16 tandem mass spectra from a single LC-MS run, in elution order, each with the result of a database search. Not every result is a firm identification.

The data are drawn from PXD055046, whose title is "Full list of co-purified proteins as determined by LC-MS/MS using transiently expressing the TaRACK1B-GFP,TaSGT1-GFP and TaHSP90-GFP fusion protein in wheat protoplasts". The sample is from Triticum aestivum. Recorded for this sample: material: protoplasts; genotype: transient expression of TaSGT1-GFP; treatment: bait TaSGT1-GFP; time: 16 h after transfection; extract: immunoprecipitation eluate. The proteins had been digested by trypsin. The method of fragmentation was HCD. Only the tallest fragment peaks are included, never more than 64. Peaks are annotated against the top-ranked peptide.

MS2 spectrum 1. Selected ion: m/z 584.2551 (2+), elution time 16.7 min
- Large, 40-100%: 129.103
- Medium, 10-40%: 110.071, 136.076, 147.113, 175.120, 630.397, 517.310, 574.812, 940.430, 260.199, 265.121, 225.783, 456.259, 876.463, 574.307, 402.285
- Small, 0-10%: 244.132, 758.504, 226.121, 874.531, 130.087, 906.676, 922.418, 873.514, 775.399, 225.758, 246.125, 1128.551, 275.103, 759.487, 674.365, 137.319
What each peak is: no ion series assigned
Best candidate: not identified
Measured neutral mass: 1166.496 Da

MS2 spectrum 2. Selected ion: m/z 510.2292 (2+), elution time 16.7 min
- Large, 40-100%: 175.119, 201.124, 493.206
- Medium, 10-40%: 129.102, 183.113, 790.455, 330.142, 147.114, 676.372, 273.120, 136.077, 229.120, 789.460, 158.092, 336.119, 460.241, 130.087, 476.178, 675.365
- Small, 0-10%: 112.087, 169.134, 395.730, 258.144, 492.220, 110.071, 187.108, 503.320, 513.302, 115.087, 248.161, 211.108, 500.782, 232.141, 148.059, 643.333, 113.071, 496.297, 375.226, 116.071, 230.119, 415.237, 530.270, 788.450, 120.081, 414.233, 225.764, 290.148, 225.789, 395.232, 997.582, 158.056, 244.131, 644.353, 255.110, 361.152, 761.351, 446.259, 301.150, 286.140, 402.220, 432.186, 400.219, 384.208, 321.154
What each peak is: no ion series assigned
Best candidate: unidentified
Measured neutral mass: 1018.444 Da

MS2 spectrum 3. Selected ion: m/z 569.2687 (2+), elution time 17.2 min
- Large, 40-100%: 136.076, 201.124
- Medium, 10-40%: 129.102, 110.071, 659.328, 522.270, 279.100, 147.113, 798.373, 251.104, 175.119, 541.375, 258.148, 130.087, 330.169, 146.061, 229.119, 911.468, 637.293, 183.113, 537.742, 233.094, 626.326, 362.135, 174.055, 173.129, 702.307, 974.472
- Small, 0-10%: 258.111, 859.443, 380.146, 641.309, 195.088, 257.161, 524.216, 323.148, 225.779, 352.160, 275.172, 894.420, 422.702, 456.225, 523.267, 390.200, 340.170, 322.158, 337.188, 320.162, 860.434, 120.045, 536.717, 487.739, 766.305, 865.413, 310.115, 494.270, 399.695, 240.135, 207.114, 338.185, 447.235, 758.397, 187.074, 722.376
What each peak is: no ion series assigned
Best candidate: unidentified
Measured neutral mass: 1136.523 Da

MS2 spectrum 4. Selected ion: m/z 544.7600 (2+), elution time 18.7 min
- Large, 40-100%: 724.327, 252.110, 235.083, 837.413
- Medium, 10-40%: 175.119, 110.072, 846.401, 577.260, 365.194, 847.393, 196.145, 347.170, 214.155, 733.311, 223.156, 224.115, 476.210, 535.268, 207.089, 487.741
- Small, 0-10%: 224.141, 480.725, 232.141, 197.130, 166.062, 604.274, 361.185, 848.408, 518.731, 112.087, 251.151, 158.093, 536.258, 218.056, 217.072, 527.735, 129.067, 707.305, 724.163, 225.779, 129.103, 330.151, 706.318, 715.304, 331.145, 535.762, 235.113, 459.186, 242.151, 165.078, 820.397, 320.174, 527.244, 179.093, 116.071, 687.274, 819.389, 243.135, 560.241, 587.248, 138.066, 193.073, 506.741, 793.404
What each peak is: y1 +R at 175.119, y3 +GD at 347.170, y4 +E at 476.210, y5 +T at 577.260, y6 +F at 724.327, y7 +I at 837.413, y8^2 +H at 487.741, b2 +NH at 252.110, b3 +I at 365.194, y1-NH3 at 158.093, y4-NH3 at 459.186, y6-H2O at 706.318, y6-NH3 at 707.305, b2-NH3 at 235.083, a2 at 224.115, internal HI-CO at 223.156, internal HI at 251.151, imm H at 110.072, imm R-NH3 at 112.087
Best candidate: NHIFTEGDR - high
PTMs: none | Molecular formula: C46H69N15O16 | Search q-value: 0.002 | Measured neutral mass: 1087.505 Da

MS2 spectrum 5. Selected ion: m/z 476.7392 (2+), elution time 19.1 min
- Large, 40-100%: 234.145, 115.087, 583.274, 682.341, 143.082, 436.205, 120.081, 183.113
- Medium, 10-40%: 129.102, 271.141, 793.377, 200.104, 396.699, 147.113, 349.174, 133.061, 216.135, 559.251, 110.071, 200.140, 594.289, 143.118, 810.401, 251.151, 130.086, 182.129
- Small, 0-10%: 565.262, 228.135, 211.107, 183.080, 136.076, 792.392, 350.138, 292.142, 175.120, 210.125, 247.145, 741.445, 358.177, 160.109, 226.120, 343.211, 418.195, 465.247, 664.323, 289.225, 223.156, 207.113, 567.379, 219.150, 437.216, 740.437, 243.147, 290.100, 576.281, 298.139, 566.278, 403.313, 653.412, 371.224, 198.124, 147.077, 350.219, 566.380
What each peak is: no ion series assigned
Best candidate: unknown
Measured neutral mass: 951.464 Da

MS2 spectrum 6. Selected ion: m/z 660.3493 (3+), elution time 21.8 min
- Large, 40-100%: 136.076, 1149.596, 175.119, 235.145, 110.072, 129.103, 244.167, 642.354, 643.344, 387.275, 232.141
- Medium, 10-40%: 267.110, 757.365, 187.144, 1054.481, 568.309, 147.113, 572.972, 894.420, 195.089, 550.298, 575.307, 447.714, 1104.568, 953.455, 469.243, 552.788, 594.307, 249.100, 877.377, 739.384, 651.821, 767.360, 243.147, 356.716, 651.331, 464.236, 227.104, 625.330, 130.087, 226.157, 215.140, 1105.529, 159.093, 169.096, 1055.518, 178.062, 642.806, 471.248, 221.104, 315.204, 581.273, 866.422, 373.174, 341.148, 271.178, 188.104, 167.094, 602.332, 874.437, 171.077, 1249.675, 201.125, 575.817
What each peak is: y1 +K at 147.113, y5 at 602.332, y6 +H at 739.384, y10 at 1149.596, y10^2 at 575.307, y15^3 at 572.972, y1-H2O at 129.103, y1-NH3 at 130.087, y4-NH3 at 471.248, a2 at 235.145, internal PEN at 341.148, internal PENK at 469.243, internal PENKV at 568.309, imm H at 110.072, imm Y at 136.076
Best candidate: VYPENKVPALEHNNQVK - medium
Measured neutral mass: 1978.026 Da

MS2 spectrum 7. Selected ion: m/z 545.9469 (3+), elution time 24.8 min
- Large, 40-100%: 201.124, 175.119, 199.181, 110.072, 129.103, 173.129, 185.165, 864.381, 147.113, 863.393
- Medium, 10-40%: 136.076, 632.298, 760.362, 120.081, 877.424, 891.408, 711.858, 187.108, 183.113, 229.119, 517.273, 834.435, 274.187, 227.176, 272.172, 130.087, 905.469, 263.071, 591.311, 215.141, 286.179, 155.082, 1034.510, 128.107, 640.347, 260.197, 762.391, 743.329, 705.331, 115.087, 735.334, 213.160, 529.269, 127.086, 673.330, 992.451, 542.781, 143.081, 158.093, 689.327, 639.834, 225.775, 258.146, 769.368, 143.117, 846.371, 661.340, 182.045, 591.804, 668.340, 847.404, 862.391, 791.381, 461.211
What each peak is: y1 +R at 175.119, y5 at 640.347, y7 +GH at 834.435, y8 +A at 905.469, y9 +E at 1034.510, y12^2 +DM[+15.9949]L at 705.331, b2 +LI at 227.176, y1-NH3 at 158.093, y12-CH4SO^2 at 673.330, a2 at 199.181, imm H at 110.072
Best candidate: LIDM[+15.9949]LEAGHTNLHR - fairly high
PTMs: oxidation on M4 | Molecular formula: C69H114N22O22S | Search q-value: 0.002 | Protein: RNA helicase (LOC123071901, A0A9R1JWI0) | Measured neutral mass: 1634.819 Da

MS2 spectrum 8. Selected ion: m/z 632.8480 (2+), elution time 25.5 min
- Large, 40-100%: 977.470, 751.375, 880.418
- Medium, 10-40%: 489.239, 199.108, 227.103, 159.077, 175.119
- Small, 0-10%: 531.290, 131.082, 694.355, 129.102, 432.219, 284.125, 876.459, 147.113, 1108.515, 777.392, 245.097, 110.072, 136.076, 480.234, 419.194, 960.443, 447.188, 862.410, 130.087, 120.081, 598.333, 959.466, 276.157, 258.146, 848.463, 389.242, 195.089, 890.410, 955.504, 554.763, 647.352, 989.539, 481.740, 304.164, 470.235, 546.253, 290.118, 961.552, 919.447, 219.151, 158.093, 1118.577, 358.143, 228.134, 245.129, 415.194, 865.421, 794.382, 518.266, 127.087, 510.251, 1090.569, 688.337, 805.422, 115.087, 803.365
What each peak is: y1 +K at 147.113, y2 +E at 276.157, y3 +L at 389.242, b7 at 777.392, b8 +V at 876.459, b9 +L at 989.539, b10 +E at 1118.577, y1-H2O at 129.102, y1-NH3 at 130.087, y2-H2O at 258.146, y10-H2O at 1090.569, b6-H2O at 688.337, a8 at 848.463, a9 at 961.552, imm Y at 136.076
Best candidate: RAEYVSAVLEK - low
Measured neutral mass: 1263.681 Da
Probable co-eluting peptide: SAMPEGYVQER/2 at m/z 633.79, with b2 at 159.077, y1 at 175.119, b3 at 290.118, y2 at 304.164, y3 at 432.219, y4 at 531.290, y5 at 694.355, y6 at 751.375, y7 at 880.418, y8 at 977.470, y9 at 1108.515

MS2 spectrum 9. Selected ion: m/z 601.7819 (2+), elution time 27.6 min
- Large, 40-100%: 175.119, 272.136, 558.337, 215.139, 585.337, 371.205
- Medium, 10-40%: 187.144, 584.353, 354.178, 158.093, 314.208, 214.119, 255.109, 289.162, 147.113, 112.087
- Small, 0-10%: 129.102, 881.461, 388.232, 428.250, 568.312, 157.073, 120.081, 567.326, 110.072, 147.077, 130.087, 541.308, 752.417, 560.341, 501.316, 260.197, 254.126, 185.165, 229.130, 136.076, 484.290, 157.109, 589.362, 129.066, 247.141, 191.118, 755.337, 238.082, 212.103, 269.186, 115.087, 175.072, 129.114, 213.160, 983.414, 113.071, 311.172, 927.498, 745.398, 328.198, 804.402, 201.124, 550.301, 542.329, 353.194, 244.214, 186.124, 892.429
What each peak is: y1 +K at 147.113, y2 +L at 260.197, y5 +TEV at 589.362, y6 +Y at 752.417, y7 +E at 881.461, b2 +SS at 175.072, y1-H2O at 129.102, y1-NH3 at 130.087, a2 at 147.077, imm Y at 136.076
Best candidate: SSM[+15.9949]EYTEVLK - medium
Measured neutral mass: 1201.549 Da

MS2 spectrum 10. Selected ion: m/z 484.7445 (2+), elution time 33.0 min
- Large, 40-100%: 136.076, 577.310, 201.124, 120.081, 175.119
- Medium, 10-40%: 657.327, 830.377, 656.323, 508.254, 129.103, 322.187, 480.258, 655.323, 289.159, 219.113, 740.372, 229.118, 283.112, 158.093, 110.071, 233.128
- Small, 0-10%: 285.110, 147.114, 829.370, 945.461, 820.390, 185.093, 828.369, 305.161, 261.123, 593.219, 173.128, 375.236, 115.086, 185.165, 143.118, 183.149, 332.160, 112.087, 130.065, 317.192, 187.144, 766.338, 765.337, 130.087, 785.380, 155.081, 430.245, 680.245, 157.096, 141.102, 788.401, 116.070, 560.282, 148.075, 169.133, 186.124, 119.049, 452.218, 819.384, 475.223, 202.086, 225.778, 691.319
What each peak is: y1 +R at 175.119, y3 +AA at 317.192, y4 +Y at 480.258, y5 +P at 577.310, y5^2 at 289.159, y6 +Y at 740.372, b2 +DL at 229.118, y1-NH3 at 158.093, y5-NH3 at 560.282, a2 at 201.124, internal YP-CO at 233.128, internal YP at 261.123, internal PYA at 332.160, imm R-NH3 at 112.087, imm Y at 136.076
Best candidate: DLYPYAAR - fairly high
PTMs: none | Molecular formula: C45H65N11O13 | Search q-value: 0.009 | Measured neutral mass: 967.474 Da

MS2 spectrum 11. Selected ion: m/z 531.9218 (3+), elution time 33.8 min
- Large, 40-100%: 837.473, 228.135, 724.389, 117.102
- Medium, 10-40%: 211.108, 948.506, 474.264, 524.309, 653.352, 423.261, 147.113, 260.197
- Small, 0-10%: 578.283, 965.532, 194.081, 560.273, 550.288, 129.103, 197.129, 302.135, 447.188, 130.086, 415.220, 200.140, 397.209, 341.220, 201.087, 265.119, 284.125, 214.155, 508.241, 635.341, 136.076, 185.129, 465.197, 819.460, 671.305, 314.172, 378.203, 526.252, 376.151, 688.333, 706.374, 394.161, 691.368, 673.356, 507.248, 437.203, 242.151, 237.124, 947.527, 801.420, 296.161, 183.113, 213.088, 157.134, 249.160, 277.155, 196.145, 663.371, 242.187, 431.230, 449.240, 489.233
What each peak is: no ion series assigned
Best candidate: none found
Measured neutral mass: 1592.744 Da
A peptide near this m/z would explain some peaks: VQLAETYLK/2 at m/z 532.80, with y1 at 147.113, b2 at 228.135, y2 at 260.197, b3 at 341.220, y3 at 423.261, y4 at 524.309, y5 at 653.352, y6 at 724.389, y7 at 837.473, y8 at 965.532

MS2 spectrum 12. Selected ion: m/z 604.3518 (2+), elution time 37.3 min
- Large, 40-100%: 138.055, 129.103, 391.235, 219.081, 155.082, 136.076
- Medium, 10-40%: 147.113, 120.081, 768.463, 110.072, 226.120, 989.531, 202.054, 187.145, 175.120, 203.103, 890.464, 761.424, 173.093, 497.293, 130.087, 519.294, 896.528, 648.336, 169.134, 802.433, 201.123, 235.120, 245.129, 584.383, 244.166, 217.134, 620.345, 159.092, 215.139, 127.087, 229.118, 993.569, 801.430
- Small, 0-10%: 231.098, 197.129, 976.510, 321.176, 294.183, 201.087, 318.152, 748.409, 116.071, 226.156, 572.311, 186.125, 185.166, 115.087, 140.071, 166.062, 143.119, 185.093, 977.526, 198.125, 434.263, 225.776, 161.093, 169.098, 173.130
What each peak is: y1 +K at 147.113, y5 at 584.383, y7 +PS at 768.463, y9 +GA at 896.528, y10 +P at 993.569, y10^2 at 497.293, b2 +TL at 215.139, y1-H2O at 129.103, y1-NH3 at 130.087, b2-H2O at 197.129, b3-H2O at 294.183, b6-H2O at 519.294, a2 at 187.145
Best candidate: TLPGAPSPLQVK - medium
Measured neutral mass: 1206.689 Da

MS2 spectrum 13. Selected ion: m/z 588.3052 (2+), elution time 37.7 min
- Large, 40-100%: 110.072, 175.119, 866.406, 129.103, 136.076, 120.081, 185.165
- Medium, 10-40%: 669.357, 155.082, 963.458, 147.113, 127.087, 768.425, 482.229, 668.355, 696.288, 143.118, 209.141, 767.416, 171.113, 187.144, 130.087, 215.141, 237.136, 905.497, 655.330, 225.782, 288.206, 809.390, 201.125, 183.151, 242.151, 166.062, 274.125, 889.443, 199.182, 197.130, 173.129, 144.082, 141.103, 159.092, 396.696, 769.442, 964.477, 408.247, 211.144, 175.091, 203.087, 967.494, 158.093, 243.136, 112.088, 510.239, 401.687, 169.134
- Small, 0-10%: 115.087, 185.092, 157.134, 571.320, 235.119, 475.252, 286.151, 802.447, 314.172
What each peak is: y1 +R at 175.119, y4 +YGD at 510.239, y6 +GE at 696.288, y7 +L at 809.390, y8 +G at 866.406, y9 +P at 963.458, y9^2 at 482.229, y1-NH3 at 158.093, a2 at 185.165, imm R-NH3 at 112.088, imm Y at 136.076
Best candidate: VIPGLGEYGDR - fairly high
PTMs: none | Molecular formula: C52H82N14O17 | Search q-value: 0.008 | Measured neutral mass: 1174.596 Da

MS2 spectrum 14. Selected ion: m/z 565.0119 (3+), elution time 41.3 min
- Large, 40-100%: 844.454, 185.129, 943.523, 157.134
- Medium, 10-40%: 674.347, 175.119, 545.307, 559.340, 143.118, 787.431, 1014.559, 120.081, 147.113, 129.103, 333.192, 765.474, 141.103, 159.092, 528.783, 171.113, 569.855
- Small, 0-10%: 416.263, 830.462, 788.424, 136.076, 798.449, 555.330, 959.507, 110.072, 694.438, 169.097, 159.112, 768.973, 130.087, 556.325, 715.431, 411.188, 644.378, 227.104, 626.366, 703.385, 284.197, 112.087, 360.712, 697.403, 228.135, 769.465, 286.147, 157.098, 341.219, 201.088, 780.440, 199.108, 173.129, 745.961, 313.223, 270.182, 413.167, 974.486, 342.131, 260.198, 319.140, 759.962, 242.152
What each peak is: y1 +R at 175.119, y11^2 at 569.855, y15^2 at 768.973, b5 at 555.330, b6 +A at 626.366, b7 +A at 697.403, b8 +T at 798.449, b15^2 at 759.962, y6-NH3 at 694.438, y7-NH3 at 765.474, b8-H2O at 780.440, prec-NH3^3 at 559.340, imm R-NH3 at 112.087
Best candidate: RAVIDAATIAGLRPLR - fairly high
PTMs: none | Molecular formula: C74H133N25O20 | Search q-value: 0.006 | Measured neutral mass: 1692.014 Da
Probable co-eluting peptide: LAVGLEELQR/2 at m/z 564.32, with b2 at 185.129, b3 at 284.197, b4 at 341.219, y3 at 416.263, y4 at 545.307, y5 at 674.347, y6 at 787.431, y7 at 844.454, y8 at 943.523, y9 at 1014.559

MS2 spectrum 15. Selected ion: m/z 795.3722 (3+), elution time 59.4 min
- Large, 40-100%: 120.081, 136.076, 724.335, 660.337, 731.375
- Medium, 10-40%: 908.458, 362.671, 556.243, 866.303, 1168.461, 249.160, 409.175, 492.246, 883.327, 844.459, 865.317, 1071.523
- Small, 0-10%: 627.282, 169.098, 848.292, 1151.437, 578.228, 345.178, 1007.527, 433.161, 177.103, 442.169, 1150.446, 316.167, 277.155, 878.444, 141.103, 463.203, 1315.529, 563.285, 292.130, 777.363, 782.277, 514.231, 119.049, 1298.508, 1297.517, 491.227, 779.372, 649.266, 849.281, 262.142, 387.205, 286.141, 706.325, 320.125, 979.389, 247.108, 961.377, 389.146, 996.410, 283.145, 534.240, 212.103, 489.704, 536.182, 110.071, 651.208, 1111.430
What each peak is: no ion series assigned
Best candidate: no peptide assigned
Measured neutral mass: 2383.095 Da

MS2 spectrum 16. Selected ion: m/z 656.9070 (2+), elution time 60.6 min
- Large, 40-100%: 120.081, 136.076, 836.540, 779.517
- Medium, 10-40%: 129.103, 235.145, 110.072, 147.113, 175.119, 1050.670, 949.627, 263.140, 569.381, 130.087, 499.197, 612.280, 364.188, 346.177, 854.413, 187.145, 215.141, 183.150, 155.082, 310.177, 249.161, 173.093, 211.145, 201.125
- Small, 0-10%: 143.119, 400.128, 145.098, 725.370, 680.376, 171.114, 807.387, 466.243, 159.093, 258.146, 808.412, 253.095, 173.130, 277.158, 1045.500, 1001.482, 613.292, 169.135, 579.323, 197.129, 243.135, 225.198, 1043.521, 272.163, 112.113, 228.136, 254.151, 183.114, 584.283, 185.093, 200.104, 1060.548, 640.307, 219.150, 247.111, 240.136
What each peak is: y1 +R at 175.119, y5 at 569.381, y7 +PL at 779.517, y8 +G at 836.540, y9 +L at 949.627, y10 +T at 1050.670, b2 +VY at 263.140, b3 +T at 364.188, b3-H2O at 346.177, a2 at 235.145, internal TLG-H2O at 254.151, internal TLG at 272.163, imm Y at 136.076
Best candidate: VYTLGPLPLLAR - fairly high
PTMs: none | Molecular formula: C63H105N15O15 | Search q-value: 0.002 | Measured neutral mass: 1311.799 Da
Probable co-eluting peptide: DHM[+15.9949]VLLEFVTAAGITHGM[+15.9949]DELYK/4 at m/z 656.32, with y1 at 147.113, b2 at 253.095, y2 at 310.177, b3 at 400.128, b4 at 499.197, b5 at 612.280, b6 at 725.370, b7 at 854.413, b8 at 1001.482